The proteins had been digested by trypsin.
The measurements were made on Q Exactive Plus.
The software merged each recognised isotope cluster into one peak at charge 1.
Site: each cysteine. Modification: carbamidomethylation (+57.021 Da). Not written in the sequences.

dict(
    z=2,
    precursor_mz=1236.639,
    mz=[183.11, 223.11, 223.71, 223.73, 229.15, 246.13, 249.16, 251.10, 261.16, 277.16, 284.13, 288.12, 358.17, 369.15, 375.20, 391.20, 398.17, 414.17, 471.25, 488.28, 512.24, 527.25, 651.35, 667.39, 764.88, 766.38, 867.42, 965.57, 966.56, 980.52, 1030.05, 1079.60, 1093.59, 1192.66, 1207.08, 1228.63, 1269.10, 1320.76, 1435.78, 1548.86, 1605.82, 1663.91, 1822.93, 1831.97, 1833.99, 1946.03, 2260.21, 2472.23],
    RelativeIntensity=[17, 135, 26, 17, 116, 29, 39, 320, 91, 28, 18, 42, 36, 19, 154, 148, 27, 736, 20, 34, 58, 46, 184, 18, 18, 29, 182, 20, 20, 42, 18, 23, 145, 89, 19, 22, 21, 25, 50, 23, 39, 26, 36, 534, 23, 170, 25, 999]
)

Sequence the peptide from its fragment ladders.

Precursor record: m/z 1236.639 | charge 2+ | neutral mass 2471.263 Da.

y ladder, starting at 19.018 for water plus a proton, read from the C-terminus:
y2 261.16: +242.14 = a gap that fits E + L/I, or K + N (order open)
y3 375.20: +114.04 = N
y4 488.28: +113.08 = L/I
y5 651.35: +163.07 = Y
y6 766.38: +115.03 = D
y7 867.42: +101.04 = T
y8 980.52: +113.10 = L/I
y9 1093.59: +113.07 = L/I
y10 1192.66: +99.07 = V
y11 1320.76: +128.10 = K
y12 1435.78: +115.02 = D
y13 1548.86: +113.08 = L/I
y? 1831.97: +283.11 = an open gap
y? 1946.03: +114.06 = N
Difference between MH+ and the last y ion: 526.24 = an open gap

b series | from N-terminus | start H+ (1.007):
b2 251.10: +250.09 = a gap that fits S + Y (order open)
b3 414.17: +163.07 = Y
b4 527.25: +113.08 = L/I

What the steps support is {250.09}YLN{283.11}LDKVLLTDYLN{242.14}; they leave the rest open. Leu and Ile weigh the same, so both are written L.

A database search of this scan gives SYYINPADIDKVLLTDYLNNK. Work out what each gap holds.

- SY: calculated 250.095, observed 250.09
- PAD: calculated 283.117, observed 283.11
- NK: calculated 242.138, observed 242.14
The whole peptide comes to 2471.258 Da, against 2471.263 measured.

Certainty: 0.99
Peaks accounted for:
mz,ion
223.11,a2
251.10,b2
261.16,y2
284.13,internal-PAD
358.17,y3-NH3
375.20,y3
391.20,internal-YIN
398.17,internal-NPAD
414.17,b3
471.25,y4-NH3
488.28,y4
512.24,internal-PADID
527.25,b4
651.35,y5
766.38,y6
867.42,y7
980.52,y8
1030.05,y18++
1093.59,y9
1192.66,y10
1320.76,y11
1435.78,y12
1548.86,y13
1831.97,y16
1946.03,y17